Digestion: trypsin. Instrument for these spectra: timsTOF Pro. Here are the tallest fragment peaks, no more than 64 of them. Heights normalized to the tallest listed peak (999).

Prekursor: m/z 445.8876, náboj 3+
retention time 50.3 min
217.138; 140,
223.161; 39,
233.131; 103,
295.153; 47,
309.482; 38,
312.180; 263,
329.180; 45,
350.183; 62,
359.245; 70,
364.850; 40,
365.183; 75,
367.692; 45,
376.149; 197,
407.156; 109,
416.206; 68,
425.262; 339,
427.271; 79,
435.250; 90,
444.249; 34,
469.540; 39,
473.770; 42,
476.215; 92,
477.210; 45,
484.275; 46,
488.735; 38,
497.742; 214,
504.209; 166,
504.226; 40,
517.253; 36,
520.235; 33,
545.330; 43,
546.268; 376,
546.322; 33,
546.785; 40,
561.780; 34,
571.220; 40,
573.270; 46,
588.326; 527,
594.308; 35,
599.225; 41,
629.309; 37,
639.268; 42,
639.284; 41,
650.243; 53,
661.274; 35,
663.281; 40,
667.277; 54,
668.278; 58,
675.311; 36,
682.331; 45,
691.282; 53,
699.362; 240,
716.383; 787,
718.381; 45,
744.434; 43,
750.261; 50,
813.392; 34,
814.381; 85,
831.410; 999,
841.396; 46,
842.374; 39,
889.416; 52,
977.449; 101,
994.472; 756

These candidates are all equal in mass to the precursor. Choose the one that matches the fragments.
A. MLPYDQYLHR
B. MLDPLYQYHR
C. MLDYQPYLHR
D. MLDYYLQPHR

Answer: A
The matched b and y ions number 9 for A, 2 for B, 4 for C and 2 for D.

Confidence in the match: 99%
Peak identities: a2 (217.138) | y2-NH3 (295.153) | y2 (312.180) | y5-NH3++ (350.183) | int. PYD (376.149) | int. YDQ (407.156) | y6++ (416.206) | y3 (425.262) | y7-H2O++ (488.735) | y7++ (497.742) | int. PYDQ (504.209) | y8++ (546.268) | y4 (588.326) | y5-NH3 (699.362) | y5 (716.383) | y6-H2O (813.392) | y6-NH3 (814.381) | y6 (831.410) | y7-NH3 (977.449) | y7 (994.472)